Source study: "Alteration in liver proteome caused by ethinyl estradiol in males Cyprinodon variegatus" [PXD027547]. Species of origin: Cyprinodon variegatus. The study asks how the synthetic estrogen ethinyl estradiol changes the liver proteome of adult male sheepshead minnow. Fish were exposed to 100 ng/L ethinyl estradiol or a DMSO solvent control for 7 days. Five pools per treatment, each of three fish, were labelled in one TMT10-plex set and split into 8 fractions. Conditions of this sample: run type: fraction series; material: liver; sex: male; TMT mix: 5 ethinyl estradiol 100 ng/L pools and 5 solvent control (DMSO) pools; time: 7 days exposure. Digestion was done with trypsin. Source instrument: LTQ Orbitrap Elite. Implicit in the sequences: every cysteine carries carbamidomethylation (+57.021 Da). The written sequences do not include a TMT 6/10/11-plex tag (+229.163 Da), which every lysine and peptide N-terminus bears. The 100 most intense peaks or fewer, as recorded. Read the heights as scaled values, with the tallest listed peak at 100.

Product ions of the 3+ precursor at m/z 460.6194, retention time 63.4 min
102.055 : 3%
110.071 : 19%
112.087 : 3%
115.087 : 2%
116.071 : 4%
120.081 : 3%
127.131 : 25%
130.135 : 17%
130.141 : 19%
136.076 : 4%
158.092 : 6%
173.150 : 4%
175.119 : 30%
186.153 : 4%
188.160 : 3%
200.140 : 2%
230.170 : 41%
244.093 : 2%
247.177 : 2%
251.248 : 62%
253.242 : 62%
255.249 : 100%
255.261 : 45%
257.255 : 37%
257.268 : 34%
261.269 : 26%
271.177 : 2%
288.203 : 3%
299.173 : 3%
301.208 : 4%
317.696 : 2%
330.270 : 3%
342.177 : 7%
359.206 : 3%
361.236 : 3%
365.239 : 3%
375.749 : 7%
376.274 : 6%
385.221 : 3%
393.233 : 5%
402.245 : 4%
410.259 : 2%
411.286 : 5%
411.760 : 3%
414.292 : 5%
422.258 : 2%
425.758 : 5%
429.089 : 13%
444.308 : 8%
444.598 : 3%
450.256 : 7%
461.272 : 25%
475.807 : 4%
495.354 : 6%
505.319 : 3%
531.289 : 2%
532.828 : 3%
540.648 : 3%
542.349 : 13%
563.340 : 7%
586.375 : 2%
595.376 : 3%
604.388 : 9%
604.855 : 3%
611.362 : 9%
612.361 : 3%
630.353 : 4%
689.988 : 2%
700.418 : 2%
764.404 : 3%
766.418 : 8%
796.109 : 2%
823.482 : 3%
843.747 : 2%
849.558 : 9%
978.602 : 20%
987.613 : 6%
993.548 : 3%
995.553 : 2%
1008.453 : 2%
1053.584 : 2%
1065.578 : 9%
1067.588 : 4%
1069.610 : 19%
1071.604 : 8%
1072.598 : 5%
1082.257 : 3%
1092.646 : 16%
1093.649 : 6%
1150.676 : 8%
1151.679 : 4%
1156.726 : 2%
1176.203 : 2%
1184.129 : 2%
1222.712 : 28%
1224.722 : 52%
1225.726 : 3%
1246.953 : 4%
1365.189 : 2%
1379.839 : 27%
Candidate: YKVENIR
Confidence: 90%
Calculated monoisotopic mass: 1378.8338 Da; Precursor mass error: +1.8 ppm; Matched intensity: 25%; Backbone bonds with an ion: 6 of 6; Protein: Ubiquitin carboxyl-terminal hydrolase (A0A3Q2D613); Protein's organism: Cyprinodon variegatus; Observed mass: 1378.836 Da
Peak assignments:
intact tag 230.170
y1 175.119
precursor 1379.839
reporter 127.131
b4 978.602
reporter 130.141
reporter 130.135
b5 1092.646
b3 849.558
b2^2 375.749
y1-NH3 158.092
y6 987.613
b5 iso1 1093.649
b1 393.233
y3 402.245
Y immonium 136.076
y5 630.353
R-NH3 immonium 112.087
y2 288.203
E immonium 102.055
y3-NH3 385.221
a1 365.239
y4 531.289
y2-NH3 271.177